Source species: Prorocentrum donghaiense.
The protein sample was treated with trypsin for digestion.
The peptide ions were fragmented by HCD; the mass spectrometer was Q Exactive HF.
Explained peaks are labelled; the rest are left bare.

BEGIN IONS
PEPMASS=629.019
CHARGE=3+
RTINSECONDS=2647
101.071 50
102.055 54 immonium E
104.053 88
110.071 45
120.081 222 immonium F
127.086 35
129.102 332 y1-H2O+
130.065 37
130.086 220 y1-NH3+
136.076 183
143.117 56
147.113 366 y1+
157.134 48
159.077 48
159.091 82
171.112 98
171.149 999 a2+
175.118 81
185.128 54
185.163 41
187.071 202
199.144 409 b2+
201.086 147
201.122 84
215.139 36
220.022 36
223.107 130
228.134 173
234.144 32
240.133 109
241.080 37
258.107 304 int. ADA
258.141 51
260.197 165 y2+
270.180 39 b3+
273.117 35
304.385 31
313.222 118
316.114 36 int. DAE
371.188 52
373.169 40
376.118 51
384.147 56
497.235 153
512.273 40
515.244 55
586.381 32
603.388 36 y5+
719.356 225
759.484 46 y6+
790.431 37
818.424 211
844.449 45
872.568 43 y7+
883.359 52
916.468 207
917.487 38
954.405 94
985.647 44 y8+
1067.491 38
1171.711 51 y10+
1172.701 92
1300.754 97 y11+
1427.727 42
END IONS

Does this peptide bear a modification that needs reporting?
Modifications to report: none.

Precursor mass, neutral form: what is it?
Neutral mass = 3 × (m/z − 1.00728) = 1884.035 Da.

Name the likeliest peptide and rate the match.
VVADAEEGELLRPFVLK
Match probability: 99%

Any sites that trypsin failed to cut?
Zero missed sites.